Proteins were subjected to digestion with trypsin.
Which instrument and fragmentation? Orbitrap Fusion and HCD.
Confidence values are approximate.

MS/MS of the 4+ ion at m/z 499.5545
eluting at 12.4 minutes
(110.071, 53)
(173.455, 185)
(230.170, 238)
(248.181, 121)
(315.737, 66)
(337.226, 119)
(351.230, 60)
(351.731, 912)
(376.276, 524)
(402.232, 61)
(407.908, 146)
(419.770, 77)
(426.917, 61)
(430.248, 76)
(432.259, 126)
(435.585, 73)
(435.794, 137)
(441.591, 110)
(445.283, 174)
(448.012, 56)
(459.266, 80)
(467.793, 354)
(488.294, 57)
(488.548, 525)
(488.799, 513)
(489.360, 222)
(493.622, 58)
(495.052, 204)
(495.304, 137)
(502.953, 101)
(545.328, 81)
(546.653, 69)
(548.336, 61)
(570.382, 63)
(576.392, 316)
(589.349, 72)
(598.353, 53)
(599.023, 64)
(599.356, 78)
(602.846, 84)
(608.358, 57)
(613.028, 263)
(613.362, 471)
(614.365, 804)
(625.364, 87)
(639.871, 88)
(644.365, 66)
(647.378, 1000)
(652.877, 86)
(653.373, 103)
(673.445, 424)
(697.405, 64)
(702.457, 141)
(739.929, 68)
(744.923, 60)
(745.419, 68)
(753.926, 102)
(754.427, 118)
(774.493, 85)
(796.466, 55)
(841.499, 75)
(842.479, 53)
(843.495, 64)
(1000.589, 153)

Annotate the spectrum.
{"immonium H": 110.071, "cleaved tag": 230.170, "y4²⁺": 337.226, "b2²⁺": 351.731, "y1": 376.276, "b6³⁺": 407.908, "b7³⁺": 441.591, "y2": 489.360, "precursor-H2O⁴⁺": 495.052, "precursor-H2O⁴⁺ iso1": 495.304, "b9³⁺": 502.953, "y3": 576.392, "b6-NH3²⁺": 602.846, "y9²⁺": 647.378, "b7-H2O²⁺": 652.877, "b7-NH3²⁺": 653.373, "y4": 673.445, "b2": 702.457, "b9-H2O²⁺": 744.923, "b9-H2O²⁺ iso1": 745.419, "b9²⁺": 753.926, "b9²⁺ iso1": 754.427, "y5": 774.493, "y7": 1000.589}

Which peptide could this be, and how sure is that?
[TMT6plex]-K[TMT6plex]DHRPETPSIK[TMT6plex]
Chance of being right: 99%

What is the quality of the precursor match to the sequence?
The calculated m/z comes out at 499.5543, for an error of +0.4 ppm.

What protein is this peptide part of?
PH and SEC7 domain-containing protein 3 (PSD3, Q9NYI0), residues 1034 to 1044.